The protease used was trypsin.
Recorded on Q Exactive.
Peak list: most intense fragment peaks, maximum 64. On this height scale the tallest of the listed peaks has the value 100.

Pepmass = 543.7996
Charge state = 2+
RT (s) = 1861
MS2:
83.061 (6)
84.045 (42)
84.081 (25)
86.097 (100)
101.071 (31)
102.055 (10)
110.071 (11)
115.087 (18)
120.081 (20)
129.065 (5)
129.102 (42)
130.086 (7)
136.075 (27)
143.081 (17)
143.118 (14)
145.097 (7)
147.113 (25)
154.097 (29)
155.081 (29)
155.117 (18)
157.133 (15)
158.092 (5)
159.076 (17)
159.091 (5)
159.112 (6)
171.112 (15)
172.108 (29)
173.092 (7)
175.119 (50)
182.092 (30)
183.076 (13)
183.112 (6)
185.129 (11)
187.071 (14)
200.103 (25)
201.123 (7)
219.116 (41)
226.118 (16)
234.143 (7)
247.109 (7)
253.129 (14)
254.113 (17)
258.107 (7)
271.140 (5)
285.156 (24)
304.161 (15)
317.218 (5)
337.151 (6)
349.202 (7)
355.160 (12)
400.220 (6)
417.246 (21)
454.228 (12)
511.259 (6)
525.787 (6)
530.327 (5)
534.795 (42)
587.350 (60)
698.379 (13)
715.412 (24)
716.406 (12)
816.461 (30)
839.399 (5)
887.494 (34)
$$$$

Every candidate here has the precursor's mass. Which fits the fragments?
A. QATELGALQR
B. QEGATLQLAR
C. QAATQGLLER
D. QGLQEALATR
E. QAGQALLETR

Choice C (QAATQGLLER). Compare the matched b and y ions: 3 for A, 2 for B, 10 for C, 1 for D and 3 for E.

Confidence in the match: 99%
Peak identities: immonium L/I 86.10, y5 587.35, y1 175.12, precursor-H2O(2+) 534.80, immonium E-H2O 84.05, y8 887.49, a1 101.07, b2-H2O 182.09, y7 816.46, internal AT-H2O 155.08, a2 172.11, b2 200.10, y6 715.41, y3 417.25, internal AA-CO 115.09, b3-NH3 254.11, internal AA 143.08, internal GL 171.11, y2 304.16, b3-H2O 253.13, internal GL-CO 143.12, b2-NH3 183.08, y6-NH3 698.38, b4-NH3 355.16, immonium E 102.06, internal AT 173.09, y6-H2O(2+) 349.20, internal AT-CO 145.10, y3-NH3 400.22, y4 530.33, b3 271.14, y1-NH3 158.09